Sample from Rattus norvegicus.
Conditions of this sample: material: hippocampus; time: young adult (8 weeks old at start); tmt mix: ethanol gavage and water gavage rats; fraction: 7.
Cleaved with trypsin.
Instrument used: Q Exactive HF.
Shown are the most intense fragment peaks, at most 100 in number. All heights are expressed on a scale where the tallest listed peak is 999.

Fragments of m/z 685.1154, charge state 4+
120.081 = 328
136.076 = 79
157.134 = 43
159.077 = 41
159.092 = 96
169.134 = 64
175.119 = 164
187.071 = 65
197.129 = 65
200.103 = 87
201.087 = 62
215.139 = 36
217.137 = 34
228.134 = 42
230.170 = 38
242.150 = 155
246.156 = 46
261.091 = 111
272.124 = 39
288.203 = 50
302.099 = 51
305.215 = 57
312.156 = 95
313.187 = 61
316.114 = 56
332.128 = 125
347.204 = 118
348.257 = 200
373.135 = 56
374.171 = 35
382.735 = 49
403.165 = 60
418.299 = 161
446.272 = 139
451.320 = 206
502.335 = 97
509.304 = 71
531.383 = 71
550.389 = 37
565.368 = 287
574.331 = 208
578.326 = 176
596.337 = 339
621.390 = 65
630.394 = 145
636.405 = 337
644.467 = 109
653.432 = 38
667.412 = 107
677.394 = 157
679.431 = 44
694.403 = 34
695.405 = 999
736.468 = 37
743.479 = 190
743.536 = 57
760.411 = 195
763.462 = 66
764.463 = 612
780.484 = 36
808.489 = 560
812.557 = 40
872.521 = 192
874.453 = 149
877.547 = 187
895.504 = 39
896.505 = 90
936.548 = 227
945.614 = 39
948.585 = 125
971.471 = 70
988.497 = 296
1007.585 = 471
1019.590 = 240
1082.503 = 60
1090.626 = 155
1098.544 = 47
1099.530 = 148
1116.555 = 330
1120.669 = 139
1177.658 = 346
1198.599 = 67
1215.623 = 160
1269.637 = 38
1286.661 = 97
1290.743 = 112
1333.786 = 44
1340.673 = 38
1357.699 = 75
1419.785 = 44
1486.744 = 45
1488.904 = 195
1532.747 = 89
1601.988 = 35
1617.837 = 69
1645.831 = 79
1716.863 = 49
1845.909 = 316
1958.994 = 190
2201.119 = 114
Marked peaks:
  120.081 imm. F
  159.092 imm. W
  175.119 y1
  200.103 QA internal
  201.087 EA internal
  228.134 VQ internal
  242.150 LQ internal
  246.156 y2
  261.091 ME internal
  272.124 EAA internal
  305.215 intact tag
  313.187 LQA internal
  332.128 MEA internal
  347.204 y3
  403.165 MEAA internal
  446.272 y4
  509.304 b2
  574.331 y5
  578.326 b3-H2O
  596.337 b3
  667.412 a4
  677.394 b4-H2O
  695.405 b4
  760.411 y6
  808.489 b5
  874.453 y7
  936.548 b6
  971.471 y8-NH3
  988.497 y8
  1007.585 b7
  1098.544 y9-H2O
  1099.530 y9-NH3
  1116.555 y9
  1120.669 b8
  1198.599 y10-NH3
  1215.623 y10
  1269.637 y11-NH3
  1286.661 y11
  1340.673 y12-NH3
  1357.699 y12
  1486.744 y13
First choice: [TMTpro]-GFSVLQAIMEAAVQNNWQVTAR
Assignment confidence: 99%
Alternatives: n/a
PTMs: a TMTpro tag on the N-terminus
Molecular formula: C115[13C]7H194N32[15N]2O35S
Precursor mass error: -0.6 ppm
Bonds covered: 20 of 21
Taxon: Rattus norvegicus
Observed mass: 2736.432 Da
Residues the ladder does not order: G1-F2